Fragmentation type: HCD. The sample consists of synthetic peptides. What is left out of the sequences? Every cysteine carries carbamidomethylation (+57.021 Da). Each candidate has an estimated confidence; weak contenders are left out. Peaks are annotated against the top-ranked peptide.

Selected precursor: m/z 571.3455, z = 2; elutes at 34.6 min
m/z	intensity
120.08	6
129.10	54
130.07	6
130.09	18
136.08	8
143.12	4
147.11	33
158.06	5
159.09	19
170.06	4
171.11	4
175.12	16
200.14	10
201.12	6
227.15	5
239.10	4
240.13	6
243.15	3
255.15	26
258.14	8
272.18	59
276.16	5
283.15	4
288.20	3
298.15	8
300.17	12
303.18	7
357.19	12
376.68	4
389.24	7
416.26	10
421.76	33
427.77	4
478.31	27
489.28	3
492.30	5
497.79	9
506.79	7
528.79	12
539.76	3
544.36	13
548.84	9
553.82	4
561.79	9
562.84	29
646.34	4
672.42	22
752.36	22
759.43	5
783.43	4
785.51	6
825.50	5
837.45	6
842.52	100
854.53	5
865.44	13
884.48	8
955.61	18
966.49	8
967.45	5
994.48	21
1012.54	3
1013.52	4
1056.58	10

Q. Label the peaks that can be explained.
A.
m/z 143.12: internal LG-CO
m/z 159.09: immonium W
m/z 171.11: internal LG
m/z 175.12: y(1)+
m/z 272.18: a(2)+
m/z 300.17: b(2)+
m/z 303.18: y(2)+
m/z 357.19: b(3)+
m/z 416.26: y(3)+
m/z 421.76: y(7)++
m/z 478.31: y(8)++
m/z 544.36: y(4)+
m/z 562.84: precursor-NH3++
m/z 672.42: y(5)+
m/z 842.52: y(7)+
m/z 955.61: y(8)+

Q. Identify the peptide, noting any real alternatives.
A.
#1 WLGLQKLQR	0.99

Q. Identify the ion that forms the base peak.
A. The ion at m/z 842.52 is y(7)+, corresponding to the last 7 residues (GLQKLQR), charge 1+.